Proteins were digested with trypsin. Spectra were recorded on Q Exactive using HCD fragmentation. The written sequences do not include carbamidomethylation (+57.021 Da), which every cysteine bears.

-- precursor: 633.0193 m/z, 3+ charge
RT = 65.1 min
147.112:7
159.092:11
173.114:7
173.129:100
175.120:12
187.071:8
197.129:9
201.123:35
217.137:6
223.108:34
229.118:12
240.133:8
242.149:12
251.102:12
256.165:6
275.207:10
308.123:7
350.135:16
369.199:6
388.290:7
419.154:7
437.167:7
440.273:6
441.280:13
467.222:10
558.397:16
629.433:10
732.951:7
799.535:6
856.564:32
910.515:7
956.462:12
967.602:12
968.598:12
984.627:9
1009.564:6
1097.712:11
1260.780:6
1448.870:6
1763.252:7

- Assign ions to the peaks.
  147.112: y1
173.129: a2
187.071: GE internal
201.123: b2
223.108: SY-CO internal
242.149: LQ internal
251.102: SY internal
275.207: y2
308.123: SYG internal
350.135: YGE internal
388.290: y3
437.167: SYGE internal
558.397: y5
629.433: y6
799.535: y8
856.564: y9
967.602: y10-NH3
968.598: y10-NH3 isotope
984.627: y10
1097.712: y11
1260.780: y12

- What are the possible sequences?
  SISYGEYLQGGLAGLIKK (confidence 0.99)

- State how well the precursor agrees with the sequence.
  Theoretical m/z 633.0192; mass error +0.2 ppm.

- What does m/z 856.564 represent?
  m/z 856.564 corresponds to y9, i.e. the last 9 residues (GGLAGLIKK), charge 1+.

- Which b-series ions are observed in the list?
  b2.

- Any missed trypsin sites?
  Cleavage did not occur after K17; the total is 1.